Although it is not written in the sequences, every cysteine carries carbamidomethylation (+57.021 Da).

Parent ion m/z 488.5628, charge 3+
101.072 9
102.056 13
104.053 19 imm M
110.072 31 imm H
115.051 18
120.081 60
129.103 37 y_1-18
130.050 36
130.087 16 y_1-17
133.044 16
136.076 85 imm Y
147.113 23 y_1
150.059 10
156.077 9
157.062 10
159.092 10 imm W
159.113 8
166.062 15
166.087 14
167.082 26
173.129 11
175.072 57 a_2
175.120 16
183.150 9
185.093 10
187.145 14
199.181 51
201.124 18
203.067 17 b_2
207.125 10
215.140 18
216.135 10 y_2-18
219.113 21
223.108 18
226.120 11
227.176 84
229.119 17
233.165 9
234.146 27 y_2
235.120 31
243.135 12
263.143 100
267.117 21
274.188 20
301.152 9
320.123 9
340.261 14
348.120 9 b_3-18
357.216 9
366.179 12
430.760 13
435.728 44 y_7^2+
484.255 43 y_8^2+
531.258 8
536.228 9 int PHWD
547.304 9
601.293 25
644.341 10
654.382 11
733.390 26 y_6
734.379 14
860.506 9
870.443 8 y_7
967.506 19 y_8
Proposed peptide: DSYMPHWDVVSK
ID confidence: 0.99
PTMs: none
Chemical formula: C66H94N16O20S
Bonds covered: 6 of 11
Observed mass: 1462.667 Da

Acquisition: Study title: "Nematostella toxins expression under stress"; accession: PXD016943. organism=Nematostella vectensis. The sample: material: whole polyps (3 females pooled); strain: North Carolina population; treatment: control (20 °C, normal conditions). Digest: trypsin. Data were collected with HCD fragmentation on Q Exactive.